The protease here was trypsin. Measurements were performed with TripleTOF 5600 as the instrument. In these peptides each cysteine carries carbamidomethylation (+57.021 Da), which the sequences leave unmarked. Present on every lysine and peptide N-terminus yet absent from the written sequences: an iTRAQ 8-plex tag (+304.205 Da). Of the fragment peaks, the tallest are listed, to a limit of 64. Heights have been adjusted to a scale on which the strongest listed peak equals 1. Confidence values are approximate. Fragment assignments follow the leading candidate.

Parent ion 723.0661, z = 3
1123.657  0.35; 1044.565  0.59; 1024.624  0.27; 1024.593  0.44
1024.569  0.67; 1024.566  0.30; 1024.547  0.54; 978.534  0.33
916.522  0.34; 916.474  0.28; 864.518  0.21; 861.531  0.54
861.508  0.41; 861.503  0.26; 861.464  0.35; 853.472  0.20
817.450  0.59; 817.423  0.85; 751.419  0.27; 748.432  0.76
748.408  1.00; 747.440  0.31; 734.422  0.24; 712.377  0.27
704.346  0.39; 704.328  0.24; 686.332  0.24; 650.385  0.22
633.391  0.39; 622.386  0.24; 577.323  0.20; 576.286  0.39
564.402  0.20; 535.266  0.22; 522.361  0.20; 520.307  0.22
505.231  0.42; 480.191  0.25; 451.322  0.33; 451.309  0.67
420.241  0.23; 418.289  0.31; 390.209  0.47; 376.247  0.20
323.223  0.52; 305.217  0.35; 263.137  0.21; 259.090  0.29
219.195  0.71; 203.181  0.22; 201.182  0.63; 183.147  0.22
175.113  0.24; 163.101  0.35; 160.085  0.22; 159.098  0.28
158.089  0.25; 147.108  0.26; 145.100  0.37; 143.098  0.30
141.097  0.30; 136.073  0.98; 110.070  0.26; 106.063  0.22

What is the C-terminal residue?
It is arginine (R).

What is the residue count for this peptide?
Residue count: 17.

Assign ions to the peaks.
136.073 (Imm-Y), 390.209 (y4), 505.231 (y5), 520.307 (b2), 633.391 (b3), 686.332 (y7-H2O), 704.328 (y7), 748.408 (b4), 817.423 (y8), 861.503 (b5), 916.474 (y9), 1024.566 (b6)

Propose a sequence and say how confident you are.
SQIDIYVQVLQADGGTR (99%)

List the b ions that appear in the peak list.
b2, b3, b4, b5 and b6.

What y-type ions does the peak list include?
y4, y5, y7, y8 and y9.

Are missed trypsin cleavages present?
The peptide contains none.

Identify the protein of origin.
Uncharacterized protein (Ahy_B06g081403, A0A444YL17), residues 153 to 169 (shared; other genes: 3).